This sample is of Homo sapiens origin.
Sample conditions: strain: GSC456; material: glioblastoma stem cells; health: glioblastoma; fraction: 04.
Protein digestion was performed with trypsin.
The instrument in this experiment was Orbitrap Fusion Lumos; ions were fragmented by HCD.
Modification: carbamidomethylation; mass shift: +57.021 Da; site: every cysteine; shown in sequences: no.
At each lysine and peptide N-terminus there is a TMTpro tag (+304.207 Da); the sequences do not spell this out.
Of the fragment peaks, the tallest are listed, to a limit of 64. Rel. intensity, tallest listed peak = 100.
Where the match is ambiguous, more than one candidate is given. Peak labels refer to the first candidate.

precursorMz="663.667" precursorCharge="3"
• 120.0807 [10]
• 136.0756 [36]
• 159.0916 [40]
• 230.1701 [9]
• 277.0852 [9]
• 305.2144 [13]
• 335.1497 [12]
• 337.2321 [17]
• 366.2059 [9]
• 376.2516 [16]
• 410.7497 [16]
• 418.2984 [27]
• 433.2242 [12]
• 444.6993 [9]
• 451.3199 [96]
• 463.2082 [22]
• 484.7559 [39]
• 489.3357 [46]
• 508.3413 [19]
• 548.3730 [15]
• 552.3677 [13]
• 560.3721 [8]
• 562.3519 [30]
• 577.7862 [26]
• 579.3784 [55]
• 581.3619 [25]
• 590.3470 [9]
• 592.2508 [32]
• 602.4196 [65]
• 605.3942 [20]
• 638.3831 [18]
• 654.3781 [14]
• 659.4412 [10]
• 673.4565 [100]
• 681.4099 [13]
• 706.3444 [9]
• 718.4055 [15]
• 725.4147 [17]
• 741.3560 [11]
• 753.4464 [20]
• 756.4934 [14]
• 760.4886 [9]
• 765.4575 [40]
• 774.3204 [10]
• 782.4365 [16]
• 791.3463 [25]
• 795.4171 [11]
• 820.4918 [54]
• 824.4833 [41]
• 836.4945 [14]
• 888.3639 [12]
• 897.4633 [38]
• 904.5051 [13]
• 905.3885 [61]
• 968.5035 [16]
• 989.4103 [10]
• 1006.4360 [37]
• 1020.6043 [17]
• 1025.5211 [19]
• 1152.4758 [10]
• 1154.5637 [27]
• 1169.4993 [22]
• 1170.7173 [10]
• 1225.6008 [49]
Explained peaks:
y2 +CR 335.1497
y3 +Q 463.2082
y4 +E 592.2508
y6 +QA 791.3463
y7 +N 905.3885
y8 +T 1006.4360
y9 +Y 1169.4993
b1 +A 376.2516
b2 +L 489.3357
b3 +L 602.4196
b4 +A 673.4565
b5 +M[+15.9949] 820.4918
y6-NH3 774.3204
y7-NH3 888.3639
y8-NH3 989.4103
y9-NH3 1152.4758
b5-CH4SO 756.4934
b7-CH4SO 1020.6043
imm. Y 136.0756
tag ion 305.2144
Candidate peptides:
- ALLAM[+15.9949]YTNQAEQCR	99%
Chemical formula: C77[13C]7H138N22[15N]2O27S2
Calculated mass: 1987.9780 Da
Share of listed intensity explained: 39%
Cleavages seen: 11 of 13
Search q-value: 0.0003
Source protein: Signal recognition particle subunit SRP72 (SRP72, O76094)
Protein positions: 311-324
Taxon: Homo sapiens
Neutral mass: 1987.979 Da
Residues whose order the peaks leave open: Q9-A10, C13-R14